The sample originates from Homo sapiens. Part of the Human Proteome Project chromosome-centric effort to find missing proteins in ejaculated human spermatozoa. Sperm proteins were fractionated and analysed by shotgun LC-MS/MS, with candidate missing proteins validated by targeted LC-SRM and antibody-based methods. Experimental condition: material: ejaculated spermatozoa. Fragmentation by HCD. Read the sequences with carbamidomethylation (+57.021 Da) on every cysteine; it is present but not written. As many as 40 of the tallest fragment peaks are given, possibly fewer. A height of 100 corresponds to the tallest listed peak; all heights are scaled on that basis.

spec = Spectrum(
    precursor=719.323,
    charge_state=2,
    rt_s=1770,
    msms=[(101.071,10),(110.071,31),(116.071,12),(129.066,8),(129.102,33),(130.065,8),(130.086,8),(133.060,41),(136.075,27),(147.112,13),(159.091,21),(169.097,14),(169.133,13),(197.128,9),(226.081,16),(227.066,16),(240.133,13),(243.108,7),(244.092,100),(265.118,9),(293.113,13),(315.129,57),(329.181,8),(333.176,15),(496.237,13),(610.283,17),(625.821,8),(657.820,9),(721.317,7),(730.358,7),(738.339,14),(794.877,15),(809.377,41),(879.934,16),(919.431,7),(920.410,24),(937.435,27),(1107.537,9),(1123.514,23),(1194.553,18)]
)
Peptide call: DQAWQAQNYGEK - very high
PTMs: none | Molecular formula: C62H88N18O22 | Calculated mass: 1436.6321 Da | Matched intensity: 68% | From protein: Outer dynein arm-docking complex subunit 4 (ODAD4, Q96NG3) | Observed mass: 1436.631 Da | Residues the ladder does not order: D1-Q2, G10-E11
Explained peaks: b2 at 244.09, b3 at 315.13, y7 at 809.38, y1-18 at 129.10, y8 at 937.44, immonium Y at 136.08, y8-17 at 920.41, y9 at 1123.51, immonium W at 159.09, y10 at 1194.55, y5 at 610.28, b2-17 at 227.07, b2-18 at 226.08, y3 at 333.18, y6 at 738.34, y1 at 147.11, y4 at 496.24, immonium Q at 101.07, y1-17 at 130.09, y8-18 at 919.43, QN internal at 243.11, y6-17 at 721.32